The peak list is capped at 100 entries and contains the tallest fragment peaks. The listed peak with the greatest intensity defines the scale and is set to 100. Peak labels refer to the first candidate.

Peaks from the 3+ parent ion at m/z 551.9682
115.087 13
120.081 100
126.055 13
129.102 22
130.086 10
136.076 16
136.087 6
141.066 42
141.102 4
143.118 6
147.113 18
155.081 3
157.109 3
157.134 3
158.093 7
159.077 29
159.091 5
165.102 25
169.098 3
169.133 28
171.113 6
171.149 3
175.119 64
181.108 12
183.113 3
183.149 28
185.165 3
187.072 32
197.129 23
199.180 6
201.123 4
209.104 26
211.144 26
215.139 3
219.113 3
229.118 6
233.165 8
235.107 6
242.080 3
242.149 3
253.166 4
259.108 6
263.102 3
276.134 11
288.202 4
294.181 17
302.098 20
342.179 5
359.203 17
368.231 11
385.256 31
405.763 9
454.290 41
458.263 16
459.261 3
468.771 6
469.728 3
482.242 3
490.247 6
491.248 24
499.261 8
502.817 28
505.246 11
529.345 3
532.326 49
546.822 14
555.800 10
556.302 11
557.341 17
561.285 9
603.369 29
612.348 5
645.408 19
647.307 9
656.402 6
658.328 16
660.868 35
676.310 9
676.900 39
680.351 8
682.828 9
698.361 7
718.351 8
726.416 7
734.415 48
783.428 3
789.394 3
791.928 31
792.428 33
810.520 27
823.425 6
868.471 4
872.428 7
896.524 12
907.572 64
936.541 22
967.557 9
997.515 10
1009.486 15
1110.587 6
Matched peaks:
* 120.081 = F immonium
* 157.109 = y1-H2O
* 158.093 = y1-NH3
* 159.077 = a2
* 175.119 = y1
* 187.072 = b2
* 288.202 = y2
* 302.098 = b3
* 368.231 = y3-NH3
* 385.256 = y3
* 468.771 = y8^2
* 505.246 = b9^2
* 532.326 = y4
* 546.822 = y9^2
* 603.369 = y10^2
* 645.408 = y5
* 676.900 = y11^2
* 718.351 = b6
* 734.415 = y12^2
* 791.928 = y13^2
* 792.428 = y13^2 M+1
* 872.428 = b8
* 936.541 = y8
* 1009.486 = b9
Best candidate: ADDFLRPGHIFPLR
Reliability: 99%
Mods: none; Precursor mass error: +2.5 ppm; Bonds covered: 12 of 13; Source protein: 3,4-dihydroxy-2-butanone 4-phosphate synthase (ribBA, Q1D6W6); Position in protein: 122-135; Taxon: Myxococcus xanthus
Apparently also in the isolation window: RPADFAPLLDAPSMR (3+), giving y4 490.247, y5 561.285, b6 658.328, y6 676.310, y7 789.394, b8 868.471

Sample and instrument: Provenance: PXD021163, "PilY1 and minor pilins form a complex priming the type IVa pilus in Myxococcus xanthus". Taxonomy: Myxococcus xanthus DK 1622. Digestion: trypsin. Mass spectrometer: Q Exactive.